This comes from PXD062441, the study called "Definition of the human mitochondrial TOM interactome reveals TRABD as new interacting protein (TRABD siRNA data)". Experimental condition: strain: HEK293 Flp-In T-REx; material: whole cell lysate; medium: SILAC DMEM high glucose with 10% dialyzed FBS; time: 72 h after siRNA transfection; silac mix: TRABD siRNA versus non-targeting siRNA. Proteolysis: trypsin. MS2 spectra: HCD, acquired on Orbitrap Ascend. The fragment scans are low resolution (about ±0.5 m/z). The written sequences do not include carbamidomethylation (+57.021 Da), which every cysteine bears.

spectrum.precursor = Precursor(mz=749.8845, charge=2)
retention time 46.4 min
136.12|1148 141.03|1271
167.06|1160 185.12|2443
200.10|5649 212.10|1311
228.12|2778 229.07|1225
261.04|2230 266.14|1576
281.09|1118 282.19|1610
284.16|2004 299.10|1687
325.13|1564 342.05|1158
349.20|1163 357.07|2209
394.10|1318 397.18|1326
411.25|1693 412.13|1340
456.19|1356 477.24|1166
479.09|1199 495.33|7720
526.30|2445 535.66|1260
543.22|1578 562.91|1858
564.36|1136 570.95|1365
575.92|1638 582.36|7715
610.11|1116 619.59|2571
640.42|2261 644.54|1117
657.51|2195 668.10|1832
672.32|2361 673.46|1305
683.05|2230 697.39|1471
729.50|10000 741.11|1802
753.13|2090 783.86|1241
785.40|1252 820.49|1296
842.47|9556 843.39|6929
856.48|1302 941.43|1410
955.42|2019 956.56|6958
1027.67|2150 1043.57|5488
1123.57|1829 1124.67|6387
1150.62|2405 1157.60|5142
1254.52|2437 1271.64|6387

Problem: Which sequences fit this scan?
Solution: NLNNSNLFSPVNR[Label:13C(6)15N(4)] [0.99]

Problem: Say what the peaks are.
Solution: y1 185.12, y2 299.10, y4 495.33, y5 582.36, y6 729.50, y7 842.47, y8 956.56, y9 1043.57, y10 1157.60, y11 1271.64, b2 228.12, b3 342.05, b4 456.19, b5 543.22, y1-H2O 167.06, y2-H2O 281.09, y2-NH3 282.19, y4-H2O 477.24, y5-H2O 564.36, b3-NH3 325.13, b5-NH3 526.30, a2 200.10, parent-H2O++ 741.11

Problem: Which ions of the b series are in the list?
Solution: b2, b3, b4 and b5.

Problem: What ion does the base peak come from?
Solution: The ion y6 gives the peak at m/z 729.50; it corresponds to the last 6 residues (FSPVNR), charge 1+.

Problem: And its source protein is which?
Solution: Nuclear pore complex protein Nup98-Nup96 (NUP98, P52948), residues 604 to 616.